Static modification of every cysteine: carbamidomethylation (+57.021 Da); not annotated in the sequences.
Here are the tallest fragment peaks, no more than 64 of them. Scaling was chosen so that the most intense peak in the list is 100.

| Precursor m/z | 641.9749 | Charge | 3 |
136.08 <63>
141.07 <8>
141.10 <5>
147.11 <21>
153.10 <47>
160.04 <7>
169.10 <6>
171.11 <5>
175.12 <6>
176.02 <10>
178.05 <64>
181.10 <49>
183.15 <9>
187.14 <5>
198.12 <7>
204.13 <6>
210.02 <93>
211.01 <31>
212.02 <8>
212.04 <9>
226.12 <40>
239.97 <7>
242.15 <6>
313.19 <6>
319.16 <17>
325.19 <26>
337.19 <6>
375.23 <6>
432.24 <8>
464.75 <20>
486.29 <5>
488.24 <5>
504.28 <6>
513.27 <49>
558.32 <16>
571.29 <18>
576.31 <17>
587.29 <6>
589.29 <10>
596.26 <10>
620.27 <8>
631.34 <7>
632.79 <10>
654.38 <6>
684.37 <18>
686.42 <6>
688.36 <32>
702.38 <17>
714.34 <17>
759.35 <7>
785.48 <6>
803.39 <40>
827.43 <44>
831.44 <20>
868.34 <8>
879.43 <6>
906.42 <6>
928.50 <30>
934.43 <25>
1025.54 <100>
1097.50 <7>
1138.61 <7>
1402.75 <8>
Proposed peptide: ADAEKAQLYMDGAQIDGK
Probability correct: 99%
Mods: none
Monoisotopic mass: 1922.9044 Da
Share of listed intensity explained: 25%
Bond coverage: 10 of 17
Order not shown by the fragments: A1-Q7, A13-Q14
Interpreted peaks: 136.08 is immonium Y | 827.43 is b8 | 803.39 is y8 | 688.36 is y7 | 934.43 is y9 | 147.11 is y1 | 319.16 is y3 | 714.34 is b7 | 432.24 is y4 | 631.34 is y6 | 1097.50 is y10 | 204.13 is y2 | 313.19 is int(AQL)

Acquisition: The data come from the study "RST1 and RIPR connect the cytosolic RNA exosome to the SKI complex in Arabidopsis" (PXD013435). Species of origin: Arabidopsis thaliana. The sample: strain: Col-0; material: flower buds. Digested with trypsin. Acquired on Q Exactive.